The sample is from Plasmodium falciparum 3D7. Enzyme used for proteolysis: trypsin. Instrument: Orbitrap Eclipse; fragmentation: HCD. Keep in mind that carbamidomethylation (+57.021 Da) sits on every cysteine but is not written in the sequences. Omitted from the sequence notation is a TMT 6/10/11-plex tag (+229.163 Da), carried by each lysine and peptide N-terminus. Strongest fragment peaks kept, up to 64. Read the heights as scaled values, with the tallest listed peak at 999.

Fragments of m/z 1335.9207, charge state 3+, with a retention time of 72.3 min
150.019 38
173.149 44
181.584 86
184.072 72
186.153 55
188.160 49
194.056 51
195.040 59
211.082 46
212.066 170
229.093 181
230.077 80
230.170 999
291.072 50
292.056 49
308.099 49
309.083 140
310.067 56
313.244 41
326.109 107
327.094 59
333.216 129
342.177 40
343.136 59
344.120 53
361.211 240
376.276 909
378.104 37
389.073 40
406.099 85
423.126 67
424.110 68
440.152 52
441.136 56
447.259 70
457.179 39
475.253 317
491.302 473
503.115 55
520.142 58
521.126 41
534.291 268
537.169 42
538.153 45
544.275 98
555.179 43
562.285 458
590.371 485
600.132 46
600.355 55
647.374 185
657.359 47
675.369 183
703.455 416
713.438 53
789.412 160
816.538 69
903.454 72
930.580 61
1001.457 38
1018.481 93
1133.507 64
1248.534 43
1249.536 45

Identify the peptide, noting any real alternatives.
MNSINNDDDNNNNDDNNNNDNNNNNNIIVDK 0.99

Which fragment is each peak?
internal NN 229.09
internal ND 230.08
intact tag 230.17
a1 333.22
internal INN 342.18
internal NNN 343.14
internal NND 344.12
b1 361.21
y1 376.28
a2 447.26
internal NNNN 457.18
b2 475.25
y2 491.30
a3 534.29
b3-H2O 544.28
b3 562.29
y3 590.37
a4 647.37
b4-H2O 657.36
b4 675.37
y4 703.46
b5 789.41
y5 816.54
b6 903.45
y6 930.58
b7-NH3 1001.46
b7 1018.48
b8 1133.51
b9 1248.53
b9 13C 1249.54

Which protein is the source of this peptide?
Threonylcarbamoyl-AMP synthase (PF3D7_1203500, Q8I610), residues 283 to 313.